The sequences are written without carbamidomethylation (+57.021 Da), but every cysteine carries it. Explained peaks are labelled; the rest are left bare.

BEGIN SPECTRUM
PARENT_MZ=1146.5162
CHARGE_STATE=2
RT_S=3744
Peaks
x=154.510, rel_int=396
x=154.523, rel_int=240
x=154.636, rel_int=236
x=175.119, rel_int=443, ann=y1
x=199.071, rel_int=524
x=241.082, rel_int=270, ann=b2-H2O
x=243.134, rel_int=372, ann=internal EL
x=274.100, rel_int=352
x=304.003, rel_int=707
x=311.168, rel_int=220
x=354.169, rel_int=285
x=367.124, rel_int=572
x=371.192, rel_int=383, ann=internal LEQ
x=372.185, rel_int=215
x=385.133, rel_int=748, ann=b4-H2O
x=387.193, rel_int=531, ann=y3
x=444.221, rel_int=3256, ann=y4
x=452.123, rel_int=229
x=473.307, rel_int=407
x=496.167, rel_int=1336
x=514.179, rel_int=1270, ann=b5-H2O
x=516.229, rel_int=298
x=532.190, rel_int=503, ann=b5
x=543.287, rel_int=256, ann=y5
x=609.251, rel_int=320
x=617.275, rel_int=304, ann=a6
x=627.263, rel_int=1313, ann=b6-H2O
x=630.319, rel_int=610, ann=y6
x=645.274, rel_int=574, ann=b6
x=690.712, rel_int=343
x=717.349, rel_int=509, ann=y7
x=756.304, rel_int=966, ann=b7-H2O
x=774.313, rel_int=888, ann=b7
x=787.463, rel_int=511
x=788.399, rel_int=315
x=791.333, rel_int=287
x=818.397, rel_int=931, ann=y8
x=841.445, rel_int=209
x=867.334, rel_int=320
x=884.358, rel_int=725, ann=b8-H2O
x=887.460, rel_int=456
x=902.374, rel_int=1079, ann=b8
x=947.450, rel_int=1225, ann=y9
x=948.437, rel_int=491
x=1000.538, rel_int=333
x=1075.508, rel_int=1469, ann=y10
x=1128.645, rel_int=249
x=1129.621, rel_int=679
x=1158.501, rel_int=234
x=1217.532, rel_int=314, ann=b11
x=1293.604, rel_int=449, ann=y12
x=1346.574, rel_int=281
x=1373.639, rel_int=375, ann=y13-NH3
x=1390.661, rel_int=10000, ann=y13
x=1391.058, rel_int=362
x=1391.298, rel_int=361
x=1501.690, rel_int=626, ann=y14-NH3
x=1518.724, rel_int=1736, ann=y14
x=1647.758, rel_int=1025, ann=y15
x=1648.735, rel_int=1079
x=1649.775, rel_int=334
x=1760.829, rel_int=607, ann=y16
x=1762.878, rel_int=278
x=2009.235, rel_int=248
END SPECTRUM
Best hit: EEGSELEQPFAQETSSVGPDR, probability 99%
PTMs: none
Elemental formula: C95H146N26O40
Mass error: -0.5 ppm
Intensity explained: 71%
Observed mass: 2291.018 Da

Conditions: The biological source of the sample is Bos taurus. Conditions of this sample: material: testes parenchyma. The proteins had been digested by trypsin. Instrument: Q Exactive; fragmentation: HCD.